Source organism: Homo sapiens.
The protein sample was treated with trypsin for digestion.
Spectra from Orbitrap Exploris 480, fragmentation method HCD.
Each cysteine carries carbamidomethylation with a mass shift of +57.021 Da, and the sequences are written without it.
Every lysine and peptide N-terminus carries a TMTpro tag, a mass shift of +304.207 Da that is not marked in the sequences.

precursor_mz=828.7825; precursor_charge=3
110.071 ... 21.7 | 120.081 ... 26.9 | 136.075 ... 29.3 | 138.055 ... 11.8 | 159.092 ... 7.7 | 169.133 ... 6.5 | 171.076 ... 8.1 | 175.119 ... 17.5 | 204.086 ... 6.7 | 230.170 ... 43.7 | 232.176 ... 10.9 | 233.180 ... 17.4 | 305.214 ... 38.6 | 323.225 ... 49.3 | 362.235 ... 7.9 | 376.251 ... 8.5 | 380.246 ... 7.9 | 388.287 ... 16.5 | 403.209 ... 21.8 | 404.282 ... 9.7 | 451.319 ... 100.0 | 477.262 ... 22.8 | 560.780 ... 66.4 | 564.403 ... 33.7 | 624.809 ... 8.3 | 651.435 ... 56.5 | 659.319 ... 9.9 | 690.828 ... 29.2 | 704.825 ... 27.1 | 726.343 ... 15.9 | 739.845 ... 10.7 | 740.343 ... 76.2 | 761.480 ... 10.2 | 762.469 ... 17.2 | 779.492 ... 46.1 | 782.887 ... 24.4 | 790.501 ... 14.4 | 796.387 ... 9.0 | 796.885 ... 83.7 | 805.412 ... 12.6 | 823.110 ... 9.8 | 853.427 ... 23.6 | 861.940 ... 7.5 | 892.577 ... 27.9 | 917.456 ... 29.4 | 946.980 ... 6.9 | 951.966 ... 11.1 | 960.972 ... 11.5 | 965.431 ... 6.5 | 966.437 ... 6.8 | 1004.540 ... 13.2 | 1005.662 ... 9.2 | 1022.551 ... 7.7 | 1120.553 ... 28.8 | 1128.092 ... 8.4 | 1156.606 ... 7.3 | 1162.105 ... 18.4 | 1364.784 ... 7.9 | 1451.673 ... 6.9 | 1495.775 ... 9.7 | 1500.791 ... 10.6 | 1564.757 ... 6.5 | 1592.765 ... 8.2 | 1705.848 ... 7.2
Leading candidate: GN(deam)RGDSIDQCALIQSIK - 99%
Modifications: deamidation on N2
Monoisotopic mass: 2483.3299 Da
Bond coverage: 12 of 16
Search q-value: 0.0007
Source protein: Collagen alpha-3(VI) chain (COL6A3, P12111)
Residues: 2368-2384
Order not shown by the fragments: R3-D5, S6-D8
Identified fragments: 305.21: cleaved tag, 362.24: b1+, 403.21: b5++, 451.32: y1+, 477.26: b2+, 560.78: b8++, 564.40: y2+, 624.81: b9++, 651.44: y3+, 704.83: b10++, 740.34: b11++, 761.48: y4-H2O+, 762.47: y4-NH3+, 779.49: y4+, 796.89: b12++, 805.41: b5+, 823.11: precursor-NH3+++, 853.43: b13++, 892.58: y5+, 917.46: b14++, 951.97: b15-H2O++, 960.97: b15++, 1004.54: y15++, 1005.66: y6+, 1120.55: b8+, 1364.78: y9+, 1592.77: b12+, 1705.85: b13+